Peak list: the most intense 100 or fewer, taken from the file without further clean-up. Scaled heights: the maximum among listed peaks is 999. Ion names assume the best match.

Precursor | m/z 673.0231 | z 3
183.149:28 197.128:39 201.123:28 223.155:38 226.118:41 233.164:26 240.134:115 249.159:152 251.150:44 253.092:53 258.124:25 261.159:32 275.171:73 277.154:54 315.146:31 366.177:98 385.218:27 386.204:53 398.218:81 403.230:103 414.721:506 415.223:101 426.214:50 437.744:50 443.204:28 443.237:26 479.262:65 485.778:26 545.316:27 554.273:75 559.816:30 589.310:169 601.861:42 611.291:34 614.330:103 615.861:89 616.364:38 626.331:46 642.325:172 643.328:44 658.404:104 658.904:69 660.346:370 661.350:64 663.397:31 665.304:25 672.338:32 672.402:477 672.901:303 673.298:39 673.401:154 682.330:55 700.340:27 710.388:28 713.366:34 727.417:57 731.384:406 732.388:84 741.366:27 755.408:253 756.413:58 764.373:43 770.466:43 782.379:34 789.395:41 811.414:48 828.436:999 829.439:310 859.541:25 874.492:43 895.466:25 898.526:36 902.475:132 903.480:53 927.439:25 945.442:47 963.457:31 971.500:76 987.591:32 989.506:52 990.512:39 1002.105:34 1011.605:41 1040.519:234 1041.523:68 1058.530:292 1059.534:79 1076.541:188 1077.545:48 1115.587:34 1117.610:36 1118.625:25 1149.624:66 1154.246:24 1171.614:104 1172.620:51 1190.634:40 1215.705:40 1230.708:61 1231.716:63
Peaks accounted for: 275.171 y(3), 403.230 y(4), 589.310 y(5), 660.346 y(6), 731.384 y(7), 828.436 y(8), 414.721 y(8)(2+), 1115.587 y(11), 277.154 b(2), 642.325 b(5), 755.408 b(6), 902.475 b(7), 989.506 b(8), 1076.541 b(9), 201.123 y(2)-NH3, 385.218 y(4)-H2O, 386.204 y(4)-NH3, 811.414 y(8)-NH3, 971.500 b(8)-H2O, 1058.530 b(9)-H2O, 1171.614 b(10)-H2O, 249.159 a(2), 614.330 a(5), 727.417 a(6), 223.155 internal HL-CO, 233.164 internal LF-CO, 240.134 internal PAA, 251.150 internal HL, 253.092 internal DH, 258.124 internal AW, 261.159 internal LF, 315.146 internal WQ, 366.177 internal LDH, 398.218 internal HLF, 426.214 internal PAAW, 443.204 internal AWQG, 479.262 internal LDHL, 554.273 internal PAAWQ, 611.291 internal PAAWQG, 415.223 y(8)(2+) iso1, 643.328 b(5) iso1, 661.350 y(6) iso1, 732.388 y(7) iso1, 756.413 b(6) iso1, 829.439 y(8) iso1, 903.480 b(7) iso1, 990.512 b(8) iso1, 1059.534 b(9)-H2O iso1, 1077.545 b(9) iso1, 1172.620 b(10)-H2O iso1
ID: LYLDHLFSSLPAAWQGAK, probability 99%
Modifications: none
Elemental formula: C96H141N23O25
Monoisotopic mass: 2016.0469 Da
Precursor mass error: +0.3 ppm
Backbone bonds with an ion: 12 of 17
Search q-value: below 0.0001
Order not fixed by the main ion series: L1-Y2, L3-H5, G16-K18

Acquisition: This sample is of Chlorobaculum tepidum TLS origin. The sample: material: whole cell lysate; time: 40 hours post incubation. The protein sample was treated with trypsin for digestion. Ion dissociation was performed by HCD.